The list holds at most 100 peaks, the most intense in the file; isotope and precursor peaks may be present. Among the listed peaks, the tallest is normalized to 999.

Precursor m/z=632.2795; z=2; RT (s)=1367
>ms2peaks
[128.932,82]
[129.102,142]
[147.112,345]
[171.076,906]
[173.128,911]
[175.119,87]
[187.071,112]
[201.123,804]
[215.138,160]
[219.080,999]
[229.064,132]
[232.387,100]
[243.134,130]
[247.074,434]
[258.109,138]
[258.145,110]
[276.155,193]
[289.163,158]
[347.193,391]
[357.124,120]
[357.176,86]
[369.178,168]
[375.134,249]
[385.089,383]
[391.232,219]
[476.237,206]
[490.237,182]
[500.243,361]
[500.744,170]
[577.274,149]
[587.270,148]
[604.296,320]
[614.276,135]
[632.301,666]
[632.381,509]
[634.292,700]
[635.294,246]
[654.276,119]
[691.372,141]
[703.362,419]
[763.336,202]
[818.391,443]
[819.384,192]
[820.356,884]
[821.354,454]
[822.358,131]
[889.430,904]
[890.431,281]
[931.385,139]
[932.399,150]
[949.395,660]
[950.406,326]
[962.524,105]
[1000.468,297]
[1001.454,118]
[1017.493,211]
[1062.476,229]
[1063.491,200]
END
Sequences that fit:
#1 DMQADVQEAEK 0.99
Mods: none
Elemental formula: C50H82N14O22S
Monoisotopic mass: 1262.5449 Da
Precursor mass error: -0.3 ppm
Explained intensity: 40%
Residues whose order the peaks leave open: D1-M2
Explained peaks:
m/z 219.080: a(2)
m/z 889.430: y(8)
m/z 818.391: y(7)
m/z 247.074: b(2)
m/z 703.362: y(6)
m/z 347.193: y(3)
m/z 500.243: y(9)-H2O++
m/z 147.112: y(1)
m/z 604.296: y(5)
m/z 1000.468: y(9)-NH3
m/z 890.431: y(8) iso1
m/z 375.134: b(3)
m/z 1017.493: y(9)
m/z 476.237: y(4)
m/z 276.155: y(2)
m/z 500.744: y(9)-H2O++ iso1
m/z 587.270: y(5)-NH3
m/z 129.102: y(1)-H2O
m/z 258.109: int. QE
m/z 229.064: b(2)-H2O
m/z 357.124: b(3)-H2O
m/z 187.071: int. AD
m/z 258.145: y(2)-H2O
m/z 357.176: int. VQE

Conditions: Protease for the digest: trypsin. Fragmentation by HCD; spectra measured on Q Exactive HF.